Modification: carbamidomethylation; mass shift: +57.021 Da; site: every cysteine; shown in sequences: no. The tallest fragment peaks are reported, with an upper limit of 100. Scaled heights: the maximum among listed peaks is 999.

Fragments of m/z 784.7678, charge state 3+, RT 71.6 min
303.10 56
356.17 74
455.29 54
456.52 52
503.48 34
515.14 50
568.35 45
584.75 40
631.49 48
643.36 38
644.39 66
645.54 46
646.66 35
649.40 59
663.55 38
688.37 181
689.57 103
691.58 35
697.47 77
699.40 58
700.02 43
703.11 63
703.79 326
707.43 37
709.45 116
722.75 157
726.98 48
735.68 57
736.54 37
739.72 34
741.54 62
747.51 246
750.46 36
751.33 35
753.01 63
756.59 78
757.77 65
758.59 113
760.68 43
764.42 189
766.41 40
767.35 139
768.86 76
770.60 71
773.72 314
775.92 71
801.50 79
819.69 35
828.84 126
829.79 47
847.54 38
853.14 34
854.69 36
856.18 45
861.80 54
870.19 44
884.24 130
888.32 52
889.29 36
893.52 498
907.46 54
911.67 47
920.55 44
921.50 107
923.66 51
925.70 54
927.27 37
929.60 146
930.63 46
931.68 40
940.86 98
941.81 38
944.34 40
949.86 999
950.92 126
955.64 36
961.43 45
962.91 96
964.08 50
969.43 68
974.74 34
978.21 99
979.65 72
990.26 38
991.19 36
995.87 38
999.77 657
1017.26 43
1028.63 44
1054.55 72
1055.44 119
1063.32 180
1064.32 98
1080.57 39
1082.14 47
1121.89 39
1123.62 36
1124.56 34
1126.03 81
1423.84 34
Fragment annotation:
mz,ion
303.10,y_2 +KR
631.49,y_5 +QAE
688.37,y_6 +G
801.50,y_7 +L
929.60,y_8 +Q
1028.63,y_9 +V
699.40,y_12²⁺ +QKL
764.42,y_13²⁺ +E
828.84,y_14²⁺ +E
949.86,y_16²⁺ +LE
1063.32,y_18²⁺ +QV
709.45,y_18³⁺
747.51,y_19³⁺ +N
356.17,b_3 +LNQ
455.29,b_4 +V
568.35,b_5 +L
697.47,b_6 +E
1423.84,b_12
884.24,y_15-H2O²⁺
767.35,b_13-H2O²⁺
1055.44,a_9
940.86,y_16-H2O²⁺ or y_16-NH3²⁺
930.63,y_8 isotope
Ranked matches:
#1 LNQVLEEEQKLVQLGQAEKR - very strong
Modified residues: none
Molecular formula: C101H174N30O34
Calculated mass: 2351.2809 Da
Share of listed intensity explained: 36%
Bond coverage: 14 of 19
Source protein: Ubiquinone biosynthesis protein COQ9, mitochondrial (Coq9, Q8K1Z0)
Residues: 152-171
Measured neutral mass: 2351.282 Da

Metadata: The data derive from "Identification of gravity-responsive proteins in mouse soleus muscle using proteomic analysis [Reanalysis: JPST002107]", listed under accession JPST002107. organism=Mus musculus. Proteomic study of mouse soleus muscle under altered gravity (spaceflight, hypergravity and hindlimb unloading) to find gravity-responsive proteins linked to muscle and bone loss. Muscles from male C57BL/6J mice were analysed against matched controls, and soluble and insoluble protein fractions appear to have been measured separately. The proteins had been digested by trypsin. The fragmentation method was CID, and the measurements were made on LTQ Orbitrap Elite. MS2 resolution: low (0.5 m/z tolerance).